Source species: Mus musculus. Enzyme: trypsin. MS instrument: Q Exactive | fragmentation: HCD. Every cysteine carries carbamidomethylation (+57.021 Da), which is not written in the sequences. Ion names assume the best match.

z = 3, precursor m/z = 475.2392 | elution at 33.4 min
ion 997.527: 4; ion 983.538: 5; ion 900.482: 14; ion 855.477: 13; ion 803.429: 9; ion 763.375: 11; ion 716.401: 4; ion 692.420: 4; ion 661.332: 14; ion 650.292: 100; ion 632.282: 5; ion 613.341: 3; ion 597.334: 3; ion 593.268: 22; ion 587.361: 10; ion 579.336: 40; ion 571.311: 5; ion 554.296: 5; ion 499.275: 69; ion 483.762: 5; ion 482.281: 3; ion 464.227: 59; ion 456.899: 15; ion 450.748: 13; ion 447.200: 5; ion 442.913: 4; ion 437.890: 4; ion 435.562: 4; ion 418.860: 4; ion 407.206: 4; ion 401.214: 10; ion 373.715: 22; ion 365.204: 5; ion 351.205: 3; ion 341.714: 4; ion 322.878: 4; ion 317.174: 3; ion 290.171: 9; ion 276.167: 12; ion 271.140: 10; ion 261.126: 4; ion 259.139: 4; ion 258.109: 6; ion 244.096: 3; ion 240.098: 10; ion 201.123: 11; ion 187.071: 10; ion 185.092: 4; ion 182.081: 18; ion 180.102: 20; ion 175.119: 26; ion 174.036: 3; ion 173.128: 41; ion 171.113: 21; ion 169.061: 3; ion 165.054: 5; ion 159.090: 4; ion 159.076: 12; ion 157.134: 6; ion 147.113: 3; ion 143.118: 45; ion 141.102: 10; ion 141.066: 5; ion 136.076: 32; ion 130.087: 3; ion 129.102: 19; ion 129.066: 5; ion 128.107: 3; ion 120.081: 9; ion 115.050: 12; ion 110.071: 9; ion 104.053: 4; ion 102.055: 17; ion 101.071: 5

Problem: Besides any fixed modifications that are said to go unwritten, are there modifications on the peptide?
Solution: Yes. To report: oxidation on M2 and a diglycine remnant of ubiquitin on K3.

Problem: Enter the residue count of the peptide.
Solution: A total of 12 residues.

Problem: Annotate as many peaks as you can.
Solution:
- y(1), 175.12
- y(2), 276.17
- y(3), 407.21
- y(4), 464.23
- y(5), 593.27
- y(6), 650.29
- y(7), 763.38
- b(2), 261.13
- b(5), 661.33
- y(2)-NH3, 259.14
- y(4)-NH3, 447.20
- y(6)-H2O, 632.28
- b(5)-CH4SO, 597.33
- internal K[GG]SA, 401.21
- imm E, 102.06
- imm M, 104.05

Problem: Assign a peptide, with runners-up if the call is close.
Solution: LM[Oxidation]K[GG]SAIGEGMTR (99%)

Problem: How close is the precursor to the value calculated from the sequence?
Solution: The calculated value is m/z 475.2392, and the resulting error is -0.1 ppm.